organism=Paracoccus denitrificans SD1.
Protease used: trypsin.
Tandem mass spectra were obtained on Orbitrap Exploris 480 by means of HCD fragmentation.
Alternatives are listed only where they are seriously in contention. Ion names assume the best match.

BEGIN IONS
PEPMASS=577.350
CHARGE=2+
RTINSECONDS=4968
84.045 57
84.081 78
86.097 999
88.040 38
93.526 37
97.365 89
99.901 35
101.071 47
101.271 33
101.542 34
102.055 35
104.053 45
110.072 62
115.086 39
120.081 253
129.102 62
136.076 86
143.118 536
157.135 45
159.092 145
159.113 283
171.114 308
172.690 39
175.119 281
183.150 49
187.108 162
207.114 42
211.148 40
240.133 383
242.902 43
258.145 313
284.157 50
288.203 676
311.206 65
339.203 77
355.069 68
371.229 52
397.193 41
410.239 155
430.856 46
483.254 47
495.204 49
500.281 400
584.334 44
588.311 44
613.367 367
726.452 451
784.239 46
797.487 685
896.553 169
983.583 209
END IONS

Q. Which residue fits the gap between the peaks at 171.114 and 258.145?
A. With a residue mass of 87.032, serine (S) matches the gap of 87.031.

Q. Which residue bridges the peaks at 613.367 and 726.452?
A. The spacing comes out at 113.085. That corresponds to leucine or isoleucine (L/I), residue mass 113.084.

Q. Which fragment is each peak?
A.
y1 +R: 175.119
y2 +L: 288.203
y4 +PD: 500.281
y5 +L: 613.367
y6 +L: 726.452
y7 +A: 797.487
y8 +V: 896.553
y9 +S: 983.583
b2 +GI: 171.114
b3 +S: 258.145
y4-NH3: 483.254
b3-H2O: 240.133
b4-H2O: 339.203
b5-H2O: 410.239
a2: 143.118
int. SV-CO: 159.113
int. SV: 187.108
int. ISVA: 371.229
immonium L/I: 86.097
immonium D: 88.040

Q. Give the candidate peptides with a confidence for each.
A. GISVALLPDLR (99%)

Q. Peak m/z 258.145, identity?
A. The peak at m/z 258.145 is the ion b3, which here means the first 3 residues (GIS), charge 1+.